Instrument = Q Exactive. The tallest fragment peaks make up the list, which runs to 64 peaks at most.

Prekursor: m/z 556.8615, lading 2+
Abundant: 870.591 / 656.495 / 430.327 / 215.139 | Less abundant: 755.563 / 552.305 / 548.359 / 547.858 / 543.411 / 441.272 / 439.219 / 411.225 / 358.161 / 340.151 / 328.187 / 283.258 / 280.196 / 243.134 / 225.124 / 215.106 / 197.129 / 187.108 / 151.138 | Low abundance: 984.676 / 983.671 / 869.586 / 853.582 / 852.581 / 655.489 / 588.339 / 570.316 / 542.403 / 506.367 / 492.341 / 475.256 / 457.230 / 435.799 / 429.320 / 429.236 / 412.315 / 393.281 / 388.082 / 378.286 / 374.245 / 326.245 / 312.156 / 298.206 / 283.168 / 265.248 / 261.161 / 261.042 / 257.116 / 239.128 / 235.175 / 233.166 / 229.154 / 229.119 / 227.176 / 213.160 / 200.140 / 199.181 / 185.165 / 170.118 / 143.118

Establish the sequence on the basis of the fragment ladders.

The precursor's neutral mass is 1111.708 Da, given m/z 556.8615 and charge 2+.

Stepping through the y ions from the C-terminus, beginning from water plus a proton (19.018):
y1 151.138: +132.120 = K(+4.03)
y2 283.258: +132.120 = K(+4.03)
y3 430.327: +147.069 = F
y4 543.411: +113.084 = L/I
y5 656.495: +113.084 = L/I
y6 755.563: +99.068 = V
y7 870.591: +115.028 = D
y8 983.671: +113.080 = L/I
What is left from the last y ion to MH+: 129.04 = E

Stepping through the b ions from the N-terminus, beginning from a proton (1.007):
b2 243.134: +242.127 = a gap that could be E + L/I, or K + N
b3 358.161: +115.027 = D
b4 457.230: +99.069 = V
b5 570.316: +113.086 = L/I

The matched peptide is EIDVLIFK(+4)K(+4), calculated mass 1111.709 Da. These steps cannot tell L from I.

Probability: 0.99
Identified fragments: 151.14: y1; 185.17: VL-CO internal; 187.11: DV-CO internal; 199.18: LI-CO internal; 213.16: VL internal; 215.11: DV internal; 215.14: a2; 225.12: b2-H2O; 227.18: LI internal; 229.12: ID internal; 233.17: IF-CO internal; 243.13: b2; 261.16: IF internal; 265.25: y2-H2O; 280.20: FK(+4) internal; 283.26: y2; 326.25: VLI internal; 328.19: IDV internal; 340.15: b3-H2O; 358.16: b3; 374.25: LIF internal; 378.29: y6++; 393.28: IFK(+4) internal; 412.32: y3-H2O; 429.24: a4; 430.33: y3; 435.80: y7++; 439.22: b4-H2O; 441.27: IDVL internal; 457.23: b4; 492.34: y8++; 506.37: LIFK(+4) internal; 543.41: y4; 547.86: prec-H2O++; 548.36: prec-H2O++ isotope; 552.31: b5-H2O; 570.32: b5; 656.50: y5; 755.56: y6; 852.58: y7-H2O; 853.58: y7-H2O isotope; 870.59: y7; 983.67: y8; 984.68: y8 isotope